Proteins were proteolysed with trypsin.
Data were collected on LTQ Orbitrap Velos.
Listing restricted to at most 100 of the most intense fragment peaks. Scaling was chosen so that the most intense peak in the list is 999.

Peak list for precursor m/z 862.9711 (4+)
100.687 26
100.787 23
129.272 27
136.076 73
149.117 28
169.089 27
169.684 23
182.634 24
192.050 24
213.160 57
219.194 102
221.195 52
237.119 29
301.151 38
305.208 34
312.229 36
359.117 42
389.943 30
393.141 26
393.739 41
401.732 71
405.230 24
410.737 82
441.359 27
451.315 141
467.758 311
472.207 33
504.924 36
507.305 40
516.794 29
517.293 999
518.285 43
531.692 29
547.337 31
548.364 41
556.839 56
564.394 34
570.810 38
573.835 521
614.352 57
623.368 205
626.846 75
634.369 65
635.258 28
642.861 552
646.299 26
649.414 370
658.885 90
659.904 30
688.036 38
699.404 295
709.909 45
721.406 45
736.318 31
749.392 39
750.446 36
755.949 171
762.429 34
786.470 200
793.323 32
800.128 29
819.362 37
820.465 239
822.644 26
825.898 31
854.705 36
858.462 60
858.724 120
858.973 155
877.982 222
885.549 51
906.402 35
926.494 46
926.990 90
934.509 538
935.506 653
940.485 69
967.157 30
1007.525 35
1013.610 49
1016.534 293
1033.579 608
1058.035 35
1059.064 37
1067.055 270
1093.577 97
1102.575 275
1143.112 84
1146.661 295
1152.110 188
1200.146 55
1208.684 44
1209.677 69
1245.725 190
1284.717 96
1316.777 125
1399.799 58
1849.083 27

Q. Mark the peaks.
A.
ion	m/z
y1	451.315
y3	649.414
y4	786.470
y4^2	393.739
y5	885.549
y6	1013.610
y6^2	507.305
y7^2	556.839
y8^2	614.352
y9	1284.717
y9^2	642.861
y10^2	699.404
y11^2	755.949
y13^2	877.982
y15^2	1016.534
y16^2	1067.055
y17^2	1102.575
y18^2	1152.110
b3	634.369
b4	721.406
b5	820.465
b6	934.509
b7	1033.579
b8	1146.661
b9	1245.725
b10	1316.777
y8-H2O	1209.677
y14-NH3^2	926.494
y15-H2O^2	1007.525
y17-H2O^2	1093.577
y18-H2O^2	1143.112
y19-NH3^2	1200.146
b11-H2O	1399.799
prec-H2O^4	858.462
prec-NH3^4	858.724
int(VI)	213.160
int(SVN)	301.151
int(VIV)	312.229
int(NDE)	359.117
int(YND)	393.141
immonium Y	136.076
prec-NH3^4 isotope	858.973
y14-NH3^2 isotope	926.990

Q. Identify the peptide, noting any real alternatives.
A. {"(itraq8)-SIESVNVIVATYNDELLGDVQVHPTK(itraq8)": "confident"}

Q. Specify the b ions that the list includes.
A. b3, b4, b5, b6, b7, b8, b9 and b10.

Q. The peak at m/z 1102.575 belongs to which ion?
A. What appears at m/z 1102.575 is y17^2, namely the last 17 residues (ATYNDELLGDVQVHPTK), charge 2+.

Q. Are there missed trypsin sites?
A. No.

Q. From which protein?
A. Tr-type G domain-containing protein (PTTT1_LOCUS10886, A0A8J9X1A3), residues 89 to 114.